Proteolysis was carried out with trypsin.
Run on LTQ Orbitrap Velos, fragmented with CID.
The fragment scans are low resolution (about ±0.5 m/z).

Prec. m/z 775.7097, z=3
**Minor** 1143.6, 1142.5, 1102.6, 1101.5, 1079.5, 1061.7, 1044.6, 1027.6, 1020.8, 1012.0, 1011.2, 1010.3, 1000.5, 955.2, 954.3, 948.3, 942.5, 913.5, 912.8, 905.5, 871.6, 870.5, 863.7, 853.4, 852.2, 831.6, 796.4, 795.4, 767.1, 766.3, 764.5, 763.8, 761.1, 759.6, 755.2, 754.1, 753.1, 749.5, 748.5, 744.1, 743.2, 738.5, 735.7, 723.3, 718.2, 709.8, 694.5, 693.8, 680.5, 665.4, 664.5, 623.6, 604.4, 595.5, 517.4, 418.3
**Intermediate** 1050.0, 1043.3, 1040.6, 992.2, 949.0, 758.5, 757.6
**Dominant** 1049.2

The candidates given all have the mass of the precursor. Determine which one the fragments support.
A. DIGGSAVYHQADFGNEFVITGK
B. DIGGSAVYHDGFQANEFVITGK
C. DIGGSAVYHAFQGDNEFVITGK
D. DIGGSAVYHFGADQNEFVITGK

Answer: C
Count of matched b and y ions: 16 for A, 16 for B, 19 for C and 16 for D.

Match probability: 0.99
Annotated peaks: 418.3 y4, 517.4 y5, 604.4 y11^2, 664.5 y6, 665.4 y6 M+1, 863.7 y15^2, 992.2 y18^2, 1011.2 b19^2, 1020.8 y19^2, 1049.2 y20^2, 1061.7 b20^2, 1079.5 y10